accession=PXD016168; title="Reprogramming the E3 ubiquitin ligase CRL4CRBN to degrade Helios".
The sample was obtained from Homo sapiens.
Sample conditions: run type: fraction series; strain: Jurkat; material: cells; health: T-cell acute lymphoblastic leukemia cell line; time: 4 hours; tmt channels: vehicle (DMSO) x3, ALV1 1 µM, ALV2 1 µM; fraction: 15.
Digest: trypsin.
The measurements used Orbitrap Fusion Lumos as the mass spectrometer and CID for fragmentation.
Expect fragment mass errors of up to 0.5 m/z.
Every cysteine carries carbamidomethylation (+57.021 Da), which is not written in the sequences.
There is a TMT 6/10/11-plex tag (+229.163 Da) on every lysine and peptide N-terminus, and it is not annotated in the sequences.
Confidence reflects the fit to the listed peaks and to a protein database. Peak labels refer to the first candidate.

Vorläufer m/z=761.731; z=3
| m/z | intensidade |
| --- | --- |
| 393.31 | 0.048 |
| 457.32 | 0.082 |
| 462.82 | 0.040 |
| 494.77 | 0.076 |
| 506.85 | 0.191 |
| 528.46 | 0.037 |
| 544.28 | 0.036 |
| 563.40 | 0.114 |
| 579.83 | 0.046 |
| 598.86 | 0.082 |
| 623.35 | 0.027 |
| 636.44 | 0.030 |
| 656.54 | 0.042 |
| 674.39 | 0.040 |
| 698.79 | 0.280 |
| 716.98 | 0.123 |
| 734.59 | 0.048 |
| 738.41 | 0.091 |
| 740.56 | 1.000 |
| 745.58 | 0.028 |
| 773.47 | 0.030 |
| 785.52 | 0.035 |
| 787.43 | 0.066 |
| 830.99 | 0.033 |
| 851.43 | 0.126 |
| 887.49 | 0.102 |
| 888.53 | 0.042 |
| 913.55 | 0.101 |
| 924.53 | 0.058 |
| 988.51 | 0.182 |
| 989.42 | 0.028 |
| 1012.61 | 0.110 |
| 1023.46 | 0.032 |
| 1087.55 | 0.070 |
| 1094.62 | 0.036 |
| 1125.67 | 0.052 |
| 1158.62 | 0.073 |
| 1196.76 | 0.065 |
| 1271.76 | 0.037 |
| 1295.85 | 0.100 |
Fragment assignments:
623.35: y5
738.41: y6 +D
851.43: y7 +I
988.51: y8 +H
1087.55: y9 +V
544.28: y9++
1158.62: y10 +A
579.83: y10++
1271.76: y11 +I
636.44: y11++
528.46: b3 +ALN
656.54: b4 +Q
785.52: b5 +E
913.55: b6 +Q
457.32: b6++
1012.61: b7 +V
506.85: b7++
1125.67: b8 +I
563.40: b8++
1196.76: b9 +A
598.86: b9++
1295.85: b10 +V
716.98: b11++ +H
773.47: b12++ +I
830.99: b13++ +D
989.42: y8 isotope
Assignment: ALNQEQVIAVHIDN[Ammonia-loss]GFM[Oxidation]R
Est. probability: 0.70
Observed mass: 2282.171 Da